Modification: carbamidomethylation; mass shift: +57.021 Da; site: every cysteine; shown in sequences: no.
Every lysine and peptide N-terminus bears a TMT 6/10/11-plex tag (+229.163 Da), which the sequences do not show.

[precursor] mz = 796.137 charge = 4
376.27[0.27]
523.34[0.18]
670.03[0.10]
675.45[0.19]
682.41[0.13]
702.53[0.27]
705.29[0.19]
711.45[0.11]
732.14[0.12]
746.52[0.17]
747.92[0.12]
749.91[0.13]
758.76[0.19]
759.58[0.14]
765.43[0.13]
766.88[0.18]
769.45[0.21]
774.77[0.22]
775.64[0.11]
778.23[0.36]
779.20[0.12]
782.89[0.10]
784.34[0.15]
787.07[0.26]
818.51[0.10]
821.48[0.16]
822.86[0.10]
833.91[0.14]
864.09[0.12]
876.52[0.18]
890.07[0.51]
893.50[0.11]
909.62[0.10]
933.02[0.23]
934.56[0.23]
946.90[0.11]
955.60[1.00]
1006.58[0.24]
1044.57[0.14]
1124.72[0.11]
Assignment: ELADYLCEDAQQLSLEDTFSTM(ox)K 0.90
PTMs: oxidation on M22 | Calculated monoisotopic mass: 3180.5248 Da | Intensity explained: 30% | Backbone bonds with an ion: 8 of 22 | From protein: Inverted formin-2 (INF2, Q27J81) | Species: Homo sapiens | Order taken from the database: E1-Y5, E8-Q11, Q12-L13, S14-F19, S20-T21
Ion assignments:
  376.27 y1
  523.34 y2
  711.45 y4
  702.53 y10^2+
  822.86 y12^2+
  1044.57 y16^2+
  1124.72 y17^2+
  821.48 b5
  934.56 b6
  769.45 b11^2+
  890.07 b13^2+

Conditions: The sample was taken from Homo sapiens. Sample details: fraction: 2. The protein sample was treated with trypsin for digestion. Peptides were fragmented with CID and the spectra were recorded on Orbitrap Fusion Lumos. Fragment masses are of low resolution, good to about 0.5 m/z.